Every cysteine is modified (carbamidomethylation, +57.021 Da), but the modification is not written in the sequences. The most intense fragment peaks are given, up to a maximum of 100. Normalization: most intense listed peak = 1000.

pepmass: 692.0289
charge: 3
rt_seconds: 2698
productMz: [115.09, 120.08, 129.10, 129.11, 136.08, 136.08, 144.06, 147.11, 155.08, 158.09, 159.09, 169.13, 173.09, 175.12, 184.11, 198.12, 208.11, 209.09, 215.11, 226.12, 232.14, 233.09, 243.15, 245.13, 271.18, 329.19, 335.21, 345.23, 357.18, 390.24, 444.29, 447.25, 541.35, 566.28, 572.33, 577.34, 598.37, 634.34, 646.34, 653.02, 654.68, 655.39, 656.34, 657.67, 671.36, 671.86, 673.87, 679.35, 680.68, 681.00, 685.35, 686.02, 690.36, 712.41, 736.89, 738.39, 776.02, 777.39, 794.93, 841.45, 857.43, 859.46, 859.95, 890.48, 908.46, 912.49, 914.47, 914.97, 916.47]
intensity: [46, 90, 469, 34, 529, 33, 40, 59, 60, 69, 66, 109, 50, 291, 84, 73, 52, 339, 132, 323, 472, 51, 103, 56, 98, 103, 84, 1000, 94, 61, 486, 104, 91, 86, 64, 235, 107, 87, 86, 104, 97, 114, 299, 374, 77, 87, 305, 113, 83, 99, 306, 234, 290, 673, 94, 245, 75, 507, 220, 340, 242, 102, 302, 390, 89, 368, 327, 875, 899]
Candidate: RGRNKARYCAEGGGPVLGR
Estimated confidence: good
Chemical formula: C85H144N34O25S | Precursor mass error: -5.5 ppm | Explained intensity: 34% | Organism: Homo sapiens
Labelled peaks: 136.08 Y immonium, 158.09 y1-17, 175.12 y1, 215.11 y2-17, 232.14 y2, 271.18 y5^2, 345.23 y3, 444.29 y4, 541.35 y5, 598.37 y6, 655.39 y7, 686.02 prec-18^3, 712.41 y8, 841.45 y9, 912.49 y10

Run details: Organism: Homo sapiens. Fragmentation was carried out by HCD.